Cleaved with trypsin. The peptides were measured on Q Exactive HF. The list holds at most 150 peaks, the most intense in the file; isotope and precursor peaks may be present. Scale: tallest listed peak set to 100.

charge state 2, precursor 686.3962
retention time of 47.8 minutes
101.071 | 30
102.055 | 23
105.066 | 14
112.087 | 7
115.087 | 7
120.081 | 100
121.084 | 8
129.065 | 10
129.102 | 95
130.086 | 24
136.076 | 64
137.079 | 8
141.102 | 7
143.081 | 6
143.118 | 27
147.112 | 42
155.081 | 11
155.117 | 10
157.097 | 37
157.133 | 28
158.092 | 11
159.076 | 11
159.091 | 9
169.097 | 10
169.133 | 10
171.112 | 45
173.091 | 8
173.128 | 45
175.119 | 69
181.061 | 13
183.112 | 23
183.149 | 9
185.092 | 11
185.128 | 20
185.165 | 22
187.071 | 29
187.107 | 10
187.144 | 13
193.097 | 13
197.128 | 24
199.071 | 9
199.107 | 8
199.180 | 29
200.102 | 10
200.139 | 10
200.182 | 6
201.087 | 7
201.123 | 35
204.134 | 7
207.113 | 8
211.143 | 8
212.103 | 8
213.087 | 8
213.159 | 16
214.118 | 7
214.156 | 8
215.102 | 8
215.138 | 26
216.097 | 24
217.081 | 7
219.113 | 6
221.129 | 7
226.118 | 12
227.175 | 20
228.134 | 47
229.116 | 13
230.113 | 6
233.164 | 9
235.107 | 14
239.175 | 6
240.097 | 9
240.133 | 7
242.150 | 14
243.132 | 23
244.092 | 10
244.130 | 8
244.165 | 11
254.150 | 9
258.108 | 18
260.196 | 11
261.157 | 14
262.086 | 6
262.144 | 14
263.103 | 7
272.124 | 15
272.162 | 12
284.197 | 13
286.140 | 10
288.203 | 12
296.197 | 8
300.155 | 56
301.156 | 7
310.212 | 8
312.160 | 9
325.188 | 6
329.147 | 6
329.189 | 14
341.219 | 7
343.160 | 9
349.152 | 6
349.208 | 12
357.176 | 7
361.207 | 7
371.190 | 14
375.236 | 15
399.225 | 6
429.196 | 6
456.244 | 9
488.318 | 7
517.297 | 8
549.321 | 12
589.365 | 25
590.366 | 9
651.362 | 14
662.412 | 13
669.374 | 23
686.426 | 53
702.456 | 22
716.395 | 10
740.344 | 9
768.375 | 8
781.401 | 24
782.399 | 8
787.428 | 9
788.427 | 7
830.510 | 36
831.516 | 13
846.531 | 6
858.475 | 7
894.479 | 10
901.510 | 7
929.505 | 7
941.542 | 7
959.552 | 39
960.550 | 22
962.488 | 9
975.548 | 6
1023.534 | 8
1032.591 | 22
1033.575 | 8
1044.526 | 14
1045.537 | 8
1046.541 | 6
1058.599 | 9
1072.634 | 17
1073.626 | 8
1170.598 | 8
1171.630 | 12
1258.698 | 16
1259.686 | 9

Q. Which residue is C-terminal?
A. R, that is, arginine.

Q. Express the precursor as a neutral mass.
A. It comes to 1370.778 Da, via (m/z − 1.00728) × 2.

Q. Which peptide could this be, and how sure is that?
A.
#1 IGELEQLTIISR (98%)

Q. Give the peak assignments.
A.
- y1+, 175.119
- y3+, 375.236
- y4+, 488.318
- y5+, 589.365
- y6+, 702.456
- y7+, 830.510
- y8+, 959.552
- y9+, 1072.634
- y11+, 1258.698
- b2+, 171.112
- b3+, 300.155
- y1-NH3+, 158.092
- y8-H2O+, 941.542
- a2+, 143.118
- a3+, 272.162
- int. LEQ, 371.190
- int. GELE, 429.196
- immonium Q, 101.071
- immonium E, 102.055
- immonium R-NH3, 112.087
- b3+ isotope, 301.156
- y5+ isotope, 590.366
- y7+ isotope, 831.516
- y8+ isotope, 960.550

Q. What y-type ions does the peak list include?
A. y1, y3, y4, y5, y6, y7, y8, y9 and y11.